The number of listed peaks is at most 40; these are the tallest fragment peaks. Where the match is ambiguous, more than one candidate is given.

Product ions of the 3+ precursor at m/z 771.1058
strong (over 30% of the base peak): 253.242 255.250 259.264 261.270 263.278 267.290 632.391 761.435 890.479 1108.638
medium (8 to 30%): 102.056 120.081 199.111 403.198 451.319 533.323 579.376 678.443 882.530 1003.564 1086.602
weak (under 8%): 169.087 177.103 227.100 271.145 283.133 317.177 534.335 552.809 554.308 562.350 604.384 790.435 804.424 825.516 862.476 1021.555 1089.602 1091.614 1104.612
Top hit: (+304.21)-VEVEEITVPEGFVQK(+304.21)
Match confidence: confident
Monoisotopic mass: 2310.2968 Da; Intensity explained: 40%; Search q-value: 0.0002; Precursor neutral mass: 2310.296 Da
Interpreted peaks:
b_5: 890.479
b_4: 761.435
y_7: 1108.638
b_3: 632.391
y_2: 579.376
b_7-H2O: 1086.602
immonium F: 120.081
b_2: 533.323
y_3: 678.443
y_5: 882.530
y_1: 451.319
b_6: 1003.564
immonium E: 102.056
b_7: 1104.612
y_7-NH3: 1091.614
y_4: 825.516
y_2-NH3: 562.350

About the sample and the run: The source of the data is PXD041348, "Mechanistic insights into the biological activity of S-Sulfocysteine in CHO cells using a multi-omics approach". This one is from Cricetulus griseus. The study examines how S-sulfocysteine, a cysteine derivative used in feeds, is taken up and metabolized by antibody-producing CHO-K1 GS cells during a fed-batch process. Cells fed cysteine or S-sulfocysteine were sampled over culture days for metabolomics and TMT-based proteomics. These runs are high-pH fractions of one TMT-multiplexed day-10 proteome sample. Conditions of this sample: run type: fraction series; strain: CHO-K1 GS; material: cells; extract: tryptic peptides, high pH reversed-phase fraction; fraction: fraction 2. enzyme=trypsin. Analysis was carried out on timsTOF Pro.